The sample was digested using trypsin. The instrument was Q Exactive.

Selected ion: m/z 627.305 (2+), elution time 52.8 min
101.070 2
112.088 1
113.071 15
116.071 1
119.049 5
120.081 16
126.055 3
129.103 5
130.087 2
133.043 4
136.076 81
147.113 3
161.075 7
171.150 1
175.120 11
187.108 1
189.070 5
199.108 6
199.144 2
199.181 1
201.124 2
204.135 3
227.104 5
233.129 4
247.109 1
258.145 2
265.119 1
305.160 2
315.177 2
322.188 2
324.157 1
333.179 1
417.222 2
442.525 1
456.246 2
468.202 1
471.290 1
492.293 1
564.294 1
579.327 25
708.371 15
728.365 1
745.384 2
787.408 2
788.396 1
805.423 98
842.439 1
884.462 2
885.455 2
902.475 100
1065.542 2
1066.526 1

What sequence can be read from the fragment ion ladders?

For the precursor at m/z 627.305 in charge state 2+, the neutral mass is 1252.595 Da.

y series, read from the C-terminus, beginning at water plus a proton (19.018):
y1 175.120: +156.102 = R
y2 322.188: +147.068 = F
y4 492.293: +170.105 = a gap (could be A + V, or G + L/I, in either order)
y5 579.327: +87.034 = S
y6 708.371: +129.044 = E
y7 805.423: +97.052 = P
y8 902.475: +97.052 = P
y9 1065.542: +163.067 = Y
Gap between the last y ion and the whole peptide (MH+): 188.06 = a gap (could be G + M, or S + T, in either order)

From these steps alone: <188.06>YPPES<170.105>FR.

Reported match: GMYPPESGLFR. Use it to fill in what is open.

Gap 188.06 -> GM (188.062)
Gap 170.105 -> GL (170.106)
Whole peptide: calculated 1252.591 Da, measured 1252.595.

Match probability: 0.99
Fragment ions: 112.088 imm(R-NH3), 120.081 imm(F), 136.076 imm(Y), 161.075 a2+, 175.120 y1+, 189.070 b2+, 199.108 int PE-CO, 227.104 int PE, 258.145 int SGL, 305.160 y2-NH3+, 322.188 y2+, 324.157 int PPE, 492.293 y4+, 579.327 y5+, 708.371 y6+, 787.408 y7-H2O+, 788.396 y7-NH3+, 805.423 y7+, 884.462 y8-H2O+, 885.455 y8-NH3+, 902.475 y8+, 1065.542 y9+